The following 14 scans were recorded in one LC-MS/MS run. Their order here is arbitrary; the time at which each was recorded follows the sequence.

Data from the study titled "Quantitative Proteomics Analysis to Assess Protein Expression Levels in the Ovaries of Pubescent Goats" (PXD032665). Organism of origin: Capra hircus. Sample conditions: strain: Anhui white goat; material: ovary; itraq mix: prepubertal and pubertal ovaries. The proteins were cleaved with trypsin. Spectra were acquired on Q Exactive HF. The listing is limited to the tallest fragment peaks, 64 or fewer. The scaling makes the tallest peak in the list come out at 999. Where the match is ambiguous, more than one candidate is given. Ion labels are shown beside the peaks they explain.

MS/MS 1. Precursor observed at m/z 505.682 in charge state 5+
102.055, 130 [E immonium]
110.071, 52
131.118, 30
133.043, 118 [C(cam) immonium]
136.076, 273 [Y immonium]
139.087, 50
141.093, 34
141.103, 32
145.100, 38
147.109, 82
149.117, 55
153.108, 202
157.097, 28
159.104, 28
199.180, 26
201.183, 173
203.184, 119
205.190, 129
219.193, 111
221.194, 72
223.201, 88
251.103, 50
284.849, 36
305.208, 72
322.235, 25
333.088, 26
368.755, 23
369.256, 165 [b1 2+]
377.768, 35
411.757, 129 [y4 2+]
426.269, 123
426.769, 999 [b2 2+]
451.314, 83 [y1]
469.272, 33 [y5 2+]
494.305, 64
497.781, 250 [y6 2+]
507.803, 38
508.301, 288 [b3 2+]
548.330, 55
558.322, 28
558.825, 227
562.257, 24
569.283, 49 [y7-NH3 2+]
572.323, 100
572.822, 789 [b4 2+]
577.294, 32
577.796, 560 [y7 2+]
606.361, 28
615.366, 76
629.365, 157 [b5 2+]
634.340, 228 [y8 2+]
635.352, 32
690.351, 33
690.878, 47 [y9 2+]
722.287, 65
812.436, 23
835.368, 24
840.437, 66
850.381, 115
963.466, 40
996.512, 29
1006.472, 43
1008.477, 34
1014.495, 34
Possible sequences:
  (+304.21)-K(+304.21)DYELLC(+57.02)GDNTRK(+304.21) (prob. 0.99)
Recorded at 31.0 min

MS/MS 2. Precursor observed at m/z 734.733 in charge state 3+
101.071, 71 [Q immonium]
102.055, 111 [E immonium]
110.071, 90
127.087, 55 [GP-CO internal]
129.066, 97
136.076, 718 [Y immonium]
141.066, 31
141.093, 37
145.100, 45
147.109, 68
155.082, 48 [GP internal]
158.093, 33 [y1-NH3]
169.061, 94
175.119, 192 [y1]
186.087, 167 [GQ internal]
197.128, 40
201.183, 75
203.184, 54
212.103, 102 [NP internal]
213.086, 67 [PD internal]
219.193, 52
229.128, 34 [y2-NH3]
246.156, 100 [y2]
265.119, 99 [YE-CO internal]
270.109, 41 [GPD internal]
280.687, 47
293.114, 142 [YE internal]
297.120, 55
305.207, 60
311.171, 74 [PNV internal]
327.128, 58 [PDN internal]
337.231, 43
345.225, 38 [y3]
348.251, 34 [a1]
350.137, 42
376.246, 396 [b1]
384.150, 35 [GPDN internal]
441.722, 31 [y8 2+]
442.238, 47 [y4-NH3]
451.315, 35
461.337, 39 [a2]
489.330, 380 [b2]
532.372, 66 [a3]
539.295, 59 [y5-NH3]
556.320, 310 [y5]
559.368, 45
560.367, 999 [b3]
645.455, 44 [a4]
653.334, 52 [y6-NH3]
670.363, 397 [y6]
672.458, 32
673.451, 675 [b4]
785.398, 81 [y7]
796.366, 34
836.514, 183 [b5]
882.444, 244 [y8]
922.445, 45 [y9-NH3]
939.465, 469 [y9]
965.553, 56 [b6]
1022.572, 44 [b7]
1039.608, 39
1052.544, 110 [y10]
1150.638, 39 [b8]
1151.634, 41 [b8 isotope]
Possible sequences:
  (+304.21)-ALAIYEGQLGPDNPNVAR (prob. 0.99)
Recorded at 47.4 min

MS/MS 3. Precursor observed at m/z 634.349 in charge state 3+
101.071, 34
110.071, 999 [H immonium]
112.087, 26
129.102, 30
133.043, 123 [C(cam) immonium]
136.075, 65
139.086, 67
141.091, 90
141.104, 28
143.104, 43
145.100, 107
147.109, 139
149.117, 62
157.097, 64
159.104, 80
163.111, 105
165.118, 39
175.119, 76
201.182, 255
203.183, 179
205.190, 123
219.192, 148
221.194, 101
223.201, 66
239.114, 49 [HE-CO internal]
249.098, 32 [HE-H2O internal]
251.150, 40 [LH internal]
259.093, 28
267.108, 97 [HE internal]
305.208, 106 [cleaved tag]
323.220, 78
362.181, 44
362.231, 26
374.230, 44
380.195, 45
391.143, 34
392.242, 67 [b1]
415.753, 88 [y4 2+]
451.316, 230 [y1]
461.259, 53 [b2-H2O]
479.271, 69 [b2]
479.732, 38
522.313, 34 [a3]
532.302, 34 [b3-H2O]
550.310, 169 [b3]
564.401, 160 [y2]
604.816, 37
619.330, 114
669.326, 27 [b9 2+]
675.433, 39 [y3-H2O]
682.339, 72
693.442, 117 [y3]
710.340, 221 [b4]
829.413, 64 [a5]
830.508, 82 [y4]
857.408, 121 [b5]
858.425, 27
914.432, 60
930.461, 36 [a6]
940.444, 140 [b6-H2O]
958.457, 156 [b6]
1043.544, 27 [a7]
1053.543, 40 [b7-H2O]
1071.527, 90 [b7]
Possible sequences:
  (+304.21)-SSAC(+57.02)FTLHELK(+304.21) (prob. 0.99)
Recorded at 37.6 min

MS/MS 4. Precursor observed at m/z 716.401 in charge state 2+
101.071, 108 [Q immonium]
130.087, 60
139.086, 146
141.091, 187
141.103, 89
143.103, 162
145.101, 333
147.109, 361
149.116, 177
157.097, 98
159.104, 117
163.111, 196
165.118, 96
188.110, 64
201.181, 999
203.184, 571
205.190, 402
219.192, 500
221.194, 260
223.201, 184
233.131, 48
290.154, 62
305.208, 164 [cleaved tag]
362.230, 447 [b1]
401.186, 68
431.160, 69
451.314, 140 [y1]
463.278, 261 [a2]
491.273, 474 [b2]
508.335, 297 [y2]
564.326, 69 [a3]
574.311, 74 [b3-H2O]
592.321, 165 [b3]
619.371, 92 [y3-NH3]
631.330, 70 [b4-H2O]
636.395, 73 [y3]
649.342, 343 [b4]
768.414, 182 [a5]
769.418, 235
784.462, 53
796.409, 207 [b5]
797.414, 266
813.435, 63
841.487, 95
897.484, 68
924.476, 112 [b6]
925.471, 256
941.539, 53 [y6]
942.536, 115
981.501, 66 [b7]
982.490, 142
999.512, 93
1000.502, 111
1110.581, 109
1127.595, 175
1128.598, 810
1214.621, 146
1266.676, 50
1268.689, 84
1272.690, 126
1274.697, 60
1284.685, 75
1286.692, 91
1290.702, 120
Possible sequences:
  (+304.21)-GETGFQGK(+304.21) (prob. 0.99)
Recorded at 25.6 min

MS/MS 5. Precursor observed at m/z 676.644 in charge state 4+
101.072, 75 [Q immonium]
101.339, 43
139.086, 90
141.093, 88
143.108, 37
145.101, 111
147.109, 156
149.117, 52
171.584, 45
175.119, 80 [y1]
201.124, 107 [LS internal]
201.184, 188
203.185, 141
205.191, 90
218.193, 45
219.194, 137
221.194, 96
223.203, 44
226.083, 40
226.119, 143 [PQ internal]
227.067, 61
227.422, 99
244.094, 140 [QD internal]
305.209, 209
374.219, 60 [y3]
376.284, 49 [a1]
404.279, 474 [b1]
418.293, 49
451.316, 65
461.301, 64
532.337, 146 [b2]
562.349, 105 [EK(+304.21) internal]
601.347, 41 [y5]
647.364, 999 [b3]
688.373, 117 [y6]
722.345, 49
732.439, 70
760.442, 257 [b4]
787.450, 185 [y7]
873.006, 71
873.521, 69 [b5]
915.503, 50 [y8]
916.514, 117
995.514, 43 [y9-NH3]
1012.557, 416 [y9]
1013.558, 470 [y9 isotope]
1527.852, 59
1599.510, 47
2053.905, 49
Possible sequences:
  (+304.21)-VQDILSGIEK(+304.21)PQVSNIQAR (prob. 0.99)
Recorded at 50.1 min

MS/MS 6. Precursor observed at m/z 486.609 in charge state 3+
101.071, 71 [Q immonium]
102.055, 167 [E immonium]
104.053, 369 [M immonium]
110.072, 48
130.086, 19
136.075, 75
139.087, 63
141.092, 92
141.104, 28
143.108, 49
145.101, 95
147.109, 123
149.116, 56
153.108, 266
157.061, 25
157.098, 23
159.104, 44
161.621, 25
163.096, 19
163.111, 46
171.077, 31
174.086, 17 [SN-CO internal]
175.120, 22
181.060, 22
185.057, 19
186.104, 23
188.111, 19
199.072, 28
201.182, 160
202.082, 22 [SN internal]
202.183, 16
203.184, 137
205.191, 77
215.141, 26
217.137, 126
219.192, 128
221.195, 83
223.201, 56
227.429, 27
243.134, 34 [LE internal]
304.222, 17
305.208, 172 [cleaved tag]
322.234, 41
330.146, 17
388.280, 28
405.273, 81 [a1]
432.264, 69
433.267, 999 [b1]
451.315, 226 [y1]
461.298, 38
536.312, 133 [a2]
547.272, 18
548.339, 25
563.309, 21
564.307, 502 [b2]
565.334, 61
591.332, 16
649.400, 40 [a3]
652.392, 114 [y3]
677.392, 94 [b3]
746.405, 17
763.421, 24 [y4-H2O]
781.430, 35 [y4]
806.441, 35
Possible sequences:
  (+304.21)-QMLESNK(+304.21) (prob. 0.95)
Recorded at 27.9 min

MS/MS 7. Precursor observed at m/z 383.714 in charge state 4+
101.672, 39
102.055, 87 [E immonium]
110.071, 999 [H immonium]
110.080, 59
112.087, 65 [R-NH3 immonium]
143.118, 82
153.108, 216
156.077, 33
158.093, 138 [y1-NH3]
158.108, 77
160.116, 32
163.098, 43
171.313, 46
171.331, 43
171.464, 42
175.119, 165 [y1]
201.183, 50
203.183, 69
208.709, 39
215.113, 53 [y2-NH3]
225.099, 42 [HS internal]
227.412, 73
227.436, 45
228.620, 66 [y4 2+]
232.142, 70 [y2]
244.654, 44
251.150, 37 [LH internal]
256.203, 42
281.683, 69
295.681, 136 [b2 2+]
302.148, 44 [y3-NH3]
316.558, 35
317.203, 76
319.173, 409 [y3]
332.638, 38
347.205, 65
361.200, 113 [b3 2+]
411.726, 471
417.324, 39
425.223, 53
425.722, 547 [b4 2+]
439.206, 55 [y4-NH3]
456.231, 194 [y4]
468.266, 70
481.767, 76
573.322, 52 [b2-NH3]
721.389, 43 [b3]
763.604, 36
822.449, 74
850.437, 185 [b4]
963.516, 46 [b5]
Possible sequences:
  (+304.21)-REMEILHSGR (prob. 0.99)
Recorded at 27.7 min

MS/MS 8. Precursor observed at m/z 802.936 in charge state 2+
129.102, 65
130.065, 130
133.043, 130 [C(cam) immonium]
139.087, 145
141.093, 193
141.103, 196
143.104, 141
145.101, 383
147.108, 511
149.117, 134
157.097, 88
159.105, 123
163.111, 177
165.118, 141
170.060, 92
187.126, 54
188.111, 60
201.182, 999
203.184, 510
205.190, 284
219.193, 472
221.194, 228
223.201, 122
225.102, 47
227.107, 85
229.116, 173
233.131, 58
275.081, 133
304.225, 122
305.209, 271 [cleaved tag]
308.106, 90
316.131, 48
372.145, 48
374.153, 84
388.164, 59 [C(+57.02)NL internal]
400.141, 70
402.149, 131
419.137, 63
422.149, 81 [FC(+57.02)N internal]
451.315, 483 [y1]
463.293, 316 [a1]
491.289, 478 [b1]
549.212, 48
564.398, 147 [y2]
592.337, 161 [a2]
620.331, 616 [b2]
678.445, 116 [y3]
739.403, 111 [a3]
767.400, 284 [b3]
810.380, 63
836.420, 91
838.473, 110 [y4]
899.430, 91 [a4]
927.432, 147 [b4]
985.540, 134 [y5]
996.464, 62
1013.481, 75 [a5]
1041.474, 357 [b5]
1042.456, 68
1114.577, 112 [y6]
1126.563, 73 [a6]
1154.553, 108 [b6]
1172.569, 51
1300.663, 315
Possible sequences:
  (+304.21)-WEFC(+57.02)NLK(+304.21) (prob. 0.99)
Recorded at 43.7 min

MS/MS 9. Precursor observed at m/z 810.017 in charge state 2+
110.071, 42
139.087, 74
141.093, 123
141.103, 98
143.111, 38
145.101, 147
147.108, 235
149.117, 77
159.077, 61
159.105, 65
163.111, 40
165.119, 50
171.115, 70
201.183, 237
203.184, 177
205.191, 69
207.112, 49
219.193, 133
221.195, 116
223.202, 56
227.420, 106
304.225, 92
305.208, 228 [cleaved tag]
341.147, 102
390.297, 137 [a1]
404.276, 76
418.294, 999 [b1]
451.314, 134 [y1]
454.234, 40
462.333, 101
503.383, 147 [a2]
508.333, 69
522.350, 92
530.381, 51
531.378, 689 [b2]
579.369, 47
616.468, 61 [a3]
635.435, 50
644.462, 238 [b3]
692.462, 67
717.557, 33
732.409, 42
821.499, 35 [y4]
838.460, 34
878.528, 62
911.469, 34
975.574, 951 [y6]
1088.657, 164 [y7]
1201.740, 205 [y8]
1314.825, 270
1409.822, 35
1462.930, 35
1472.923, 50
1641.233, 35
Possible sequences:
  (+304.21)-LIIGPLQEK(+304.21) (prob. 0.90)
Recorded at 48.8 min

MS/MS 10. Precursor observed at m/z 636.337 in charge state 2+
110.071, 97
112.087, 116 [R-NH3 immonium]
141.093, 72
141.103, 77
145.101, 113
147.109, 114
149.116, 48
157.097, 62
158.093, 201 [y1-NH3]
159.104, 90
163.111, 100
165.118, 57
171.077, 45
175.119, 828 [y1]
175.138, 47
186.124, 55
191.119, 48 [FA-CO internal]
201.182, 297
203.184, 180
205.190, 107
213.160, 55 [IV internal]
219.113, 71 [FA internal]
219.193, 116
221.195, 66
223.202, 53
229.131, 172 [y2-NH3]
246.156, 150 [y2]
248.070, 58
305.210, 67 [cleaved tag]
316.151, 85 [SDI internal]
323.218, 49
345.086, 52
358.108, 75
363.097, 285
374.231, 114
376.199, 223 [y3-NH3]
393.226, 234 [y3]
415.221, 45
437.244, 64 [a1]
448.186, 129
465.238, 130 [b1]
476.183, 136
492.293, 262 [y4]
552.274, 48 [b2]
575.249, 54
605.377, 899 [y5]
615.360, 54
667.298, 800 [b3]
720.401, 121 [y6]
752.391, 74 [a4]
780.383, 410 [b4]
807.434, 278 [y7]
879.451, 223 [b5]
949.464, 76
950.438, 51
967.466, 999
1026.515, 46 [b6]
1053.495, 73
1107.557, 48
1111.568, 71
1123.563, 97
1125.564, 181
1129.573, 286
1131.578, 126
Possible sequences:
  (+304.21)-C(+57.02)SDIVFAR (prob. 0.99)
Recorded at 36.0 min

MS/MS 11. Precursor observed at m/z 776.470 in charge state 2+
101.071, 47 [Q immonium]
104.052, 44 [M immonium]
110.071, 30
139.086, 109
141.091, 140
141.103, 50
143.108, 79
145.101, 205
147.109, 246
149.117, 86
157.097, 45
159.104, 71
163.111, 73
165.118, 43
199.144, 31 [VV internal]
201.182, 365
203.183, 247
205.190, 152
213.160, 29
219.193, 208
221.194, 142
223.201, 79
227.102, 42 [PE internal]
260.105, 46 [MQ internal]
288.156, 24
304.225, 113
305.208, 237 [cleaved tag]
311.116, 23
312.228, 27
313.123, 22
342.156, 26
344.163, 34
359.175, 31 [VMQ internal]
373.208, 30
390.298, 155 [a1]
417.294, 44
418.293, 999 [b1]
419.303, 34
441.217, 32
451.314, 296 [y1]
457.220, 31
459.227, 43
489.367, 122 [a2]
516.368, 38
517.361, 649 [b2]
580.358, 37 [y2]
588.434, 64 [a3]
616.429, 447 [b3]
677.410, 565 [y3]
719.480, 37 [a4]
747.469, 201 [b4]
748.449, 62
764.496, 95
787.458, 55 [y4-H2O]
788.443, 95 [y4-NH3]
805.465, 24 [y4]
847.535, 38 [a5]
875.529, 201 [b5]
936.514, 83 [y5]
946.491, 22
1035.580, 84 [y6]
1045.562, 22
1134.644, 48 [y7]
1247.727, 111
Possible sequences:
  (+304.21)-LVVMQPEK(+304.21) (prob. 0.99)
Recorded at 39.9 min

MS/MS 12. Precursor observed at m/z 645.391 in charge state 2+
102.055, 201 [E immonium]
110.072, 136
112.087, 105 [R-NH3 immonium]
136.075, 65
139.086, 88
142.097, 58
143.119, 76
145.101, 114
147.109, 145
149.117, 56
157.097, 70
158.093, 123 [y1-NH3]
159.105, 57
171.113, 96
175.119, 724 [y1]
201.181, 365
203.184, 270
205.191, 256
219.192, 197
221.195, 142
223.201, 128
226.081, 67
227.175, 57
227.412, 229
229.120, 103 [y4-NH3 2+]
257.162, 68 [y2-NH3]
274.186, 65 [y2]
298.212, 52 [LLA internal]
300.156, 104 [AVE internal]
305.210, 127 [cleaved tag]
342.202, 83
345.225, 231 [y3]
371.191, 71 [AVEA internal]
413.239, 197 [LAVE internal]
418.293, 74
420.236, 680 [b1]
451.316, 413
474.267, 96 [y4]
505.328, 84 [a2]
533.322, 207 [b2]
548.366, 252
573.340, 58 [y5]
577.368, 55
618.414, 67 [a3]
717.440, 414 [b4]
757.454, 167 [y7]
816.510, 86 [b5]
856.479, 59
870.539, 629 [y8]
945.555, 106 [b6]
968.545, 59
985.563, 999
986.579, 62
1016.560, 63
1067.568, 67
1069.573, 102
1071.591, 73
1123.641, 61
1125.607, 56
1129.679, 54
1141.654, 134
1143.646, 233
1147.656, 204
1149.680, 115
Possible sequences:
  (+304.21)-DLLAVEAVR (prob. 0.99)
Recorded at 43.1 min

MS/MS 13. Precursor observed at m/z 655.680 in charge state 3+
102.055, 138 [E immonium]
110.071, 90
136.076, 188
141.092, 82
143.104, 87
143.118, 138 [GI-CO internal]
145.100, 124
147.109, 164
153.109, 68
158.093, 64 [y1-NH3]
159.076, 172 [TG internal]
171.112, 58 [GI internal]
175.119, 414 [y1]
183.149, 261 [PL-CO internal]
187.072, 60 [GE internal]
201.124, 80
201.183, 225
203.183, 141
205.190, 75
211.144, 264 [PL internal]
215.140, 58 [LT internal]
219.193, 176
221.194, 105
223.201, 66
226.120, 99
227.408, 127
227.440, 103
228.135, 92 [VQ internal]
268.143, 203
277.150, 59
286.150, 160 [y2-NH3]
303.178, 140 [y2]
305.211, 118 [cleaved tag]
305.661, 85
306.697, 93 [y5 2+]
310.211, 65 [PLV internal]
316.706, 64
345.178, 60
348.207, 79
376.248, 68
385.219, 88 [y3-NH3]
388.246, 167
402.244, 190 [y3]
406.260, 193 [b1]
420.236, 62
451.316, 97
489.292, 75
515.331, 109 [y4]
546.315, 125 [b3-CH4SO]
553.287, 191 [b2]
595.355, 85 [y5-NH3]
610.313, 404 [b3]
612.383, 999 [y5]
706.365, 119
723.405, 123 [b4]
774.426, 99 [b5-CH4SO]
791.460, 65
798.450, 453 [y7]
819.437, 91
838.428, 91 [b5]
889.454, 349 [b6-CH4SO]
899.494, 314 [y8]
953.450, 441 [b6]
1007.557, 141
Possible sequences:
  (+304.21)-TM(+15.99)GIDDLTGEPLVQR (prob. 0.99)
Recorded at 43.1 min

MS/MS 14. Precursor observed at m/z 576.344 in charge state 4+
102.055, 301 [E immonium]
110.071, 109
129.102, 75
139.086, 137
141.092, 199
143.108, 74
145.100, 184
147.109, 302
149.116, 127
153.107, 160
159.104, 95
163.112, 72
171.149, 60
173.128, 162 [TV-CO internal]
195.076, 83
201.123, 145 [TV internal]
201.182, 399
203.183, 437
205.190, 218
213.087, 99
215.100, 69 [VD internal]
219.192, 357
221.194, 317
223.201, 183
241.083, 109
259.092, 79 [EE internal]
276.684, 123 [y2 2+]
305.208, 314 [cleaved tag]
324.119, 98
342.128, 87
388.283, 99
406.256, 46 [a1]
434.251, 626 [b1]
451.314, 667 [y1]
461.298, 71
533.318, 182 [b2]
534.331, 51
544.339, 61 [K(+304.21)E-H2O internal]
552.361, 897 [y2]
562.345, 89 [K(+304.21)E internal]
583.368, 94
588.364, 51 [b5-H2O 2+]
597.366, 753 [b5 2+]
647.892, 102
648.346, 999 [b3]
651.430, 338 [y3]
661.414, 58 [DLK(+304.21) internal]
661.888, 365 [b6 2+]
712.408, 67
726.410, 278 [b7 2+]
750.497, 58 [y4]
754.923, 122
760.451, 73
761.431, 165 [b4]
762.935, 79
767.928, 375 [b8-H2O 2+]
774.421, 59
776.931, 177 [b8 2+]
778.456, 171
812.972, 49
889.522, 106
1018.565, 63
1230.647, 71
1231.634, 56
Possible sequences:
  (+304.21)-EVDLK(+304.21)EETVVTK(+304.21) (prob. 0.99)
Recorded at 36.0 min